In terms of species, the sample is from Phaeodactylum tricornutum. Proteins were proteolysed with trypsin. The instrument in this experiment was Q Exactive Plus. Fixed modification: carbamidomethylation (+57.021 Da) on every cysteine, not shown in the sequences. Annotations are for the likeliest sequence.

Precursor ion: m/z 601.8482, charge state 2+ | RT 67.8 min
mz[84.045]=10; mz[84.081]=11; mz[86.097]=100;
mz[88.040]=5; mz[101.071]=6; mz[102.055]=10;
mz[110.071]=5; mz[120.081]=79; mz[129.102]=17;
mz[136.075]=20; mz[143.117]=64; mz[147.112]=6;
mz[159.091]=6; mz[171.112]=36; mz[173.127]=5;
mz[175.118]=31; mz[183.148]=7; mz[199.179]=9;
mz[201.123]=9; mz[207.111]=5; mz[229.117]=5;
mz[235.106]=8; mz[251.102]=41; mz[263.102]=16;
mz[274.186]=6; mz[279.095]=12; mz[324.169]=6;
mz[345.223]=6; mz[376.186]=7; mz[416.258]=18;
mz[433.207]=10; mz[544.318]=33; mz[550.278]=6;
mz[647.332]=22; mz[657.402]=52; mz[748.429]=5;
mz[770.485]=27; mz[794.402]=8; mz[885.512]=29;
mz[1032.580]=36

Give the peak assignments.
175.118 y1 +R
274.186 y2 +V
345.223 y3 +A
416.258 y4 +A
544.318 y5 +Q
657.402 y6 +L
770.485 y7 +I
885.512 y8 +D
1032.580 y9 +F
171.112 b2 +AV
433.207 b4 +FD
143.117 a2
201.123 int(DI-CO)
229.117 int(DI)
235.106 int(FD-CO)
263.102 int(FD)
376.186 int(FDI)
84.045 imm. Q-NH3
86.097 imm. L/I
88.040 imm. D
101.071 imm. Q
120.081 imm. F

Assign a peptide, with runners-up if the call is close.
{"AVFDILQAAVR": "99%"}